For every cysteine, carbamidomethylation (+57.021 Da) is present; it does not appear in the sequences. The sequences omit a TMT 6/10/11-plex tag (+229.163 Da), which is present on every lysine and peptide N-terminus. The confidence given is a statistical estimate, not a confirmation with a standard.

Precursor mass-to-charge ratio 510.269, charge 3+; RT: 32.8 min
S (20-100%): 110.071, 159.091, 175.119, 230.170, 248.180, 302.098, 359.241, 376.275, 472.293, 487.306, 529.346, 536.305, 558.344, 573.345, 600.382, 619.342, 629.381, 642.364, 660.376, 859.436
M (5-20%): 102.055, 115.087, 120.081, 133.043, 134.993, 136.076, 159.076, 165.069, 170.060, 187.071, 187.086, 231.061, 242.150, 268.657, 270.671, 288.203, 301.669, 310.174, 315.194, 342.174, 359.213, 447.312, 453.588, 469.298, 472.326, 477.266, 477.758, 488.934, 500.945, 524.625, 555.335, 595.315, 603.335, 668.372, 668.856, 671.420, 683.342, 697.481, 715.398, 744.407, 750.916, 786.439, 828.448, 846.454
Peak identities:
159.09 → immonium W
536.31 → y2
376.28 → y1
660.38 → b4
230.17 → cleaved tag
573.35 → b3
619.34 → y3-CH4SO
642.36 → b4-H2O
472.29 → b2
683.34 → y3
310.17 → y3-CH4SO++
359.21 → b1
488.93 → p-CH4SO+++
846.45 → b5
102.06 → immonium E
342.17 → y3++
133.04 → immonium C(cam)
828.45 → b5-H2O
268.66 → y2++
555.34 → b3-H2O
Best match: ELTSWM[Oxidation]CK
Conf.: confident, 99%
Molecular formula: C61[13C]8H111N13[15N]2O19S2
Calculated monoisotopic mass: 1527.7831 Da
Share of listed intensity explained: 44%
Cleavages seen: 7 of 7
Protein's organism: Oceanidesulfovibrio marinus
Likely co-fragmented peptide: VGTAADDAAGLAIR [z=3] - y1 175.12, y2 288.20, y3 359.24, y4 472.33, b3 487.31, y5 529.35, b4 558.34, y6 600.38, b5 629.38, y7 671.42, b6 744.41, b7 859.44

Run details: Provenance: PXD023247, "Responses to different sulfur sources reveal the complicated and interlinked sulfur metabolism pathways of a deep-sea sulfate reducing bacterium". Source organism: Oceanidesulfovibrio marinus. Proteins were proteolysed with trypsin. Run on Q Exactive Plus, fragmented with HCD.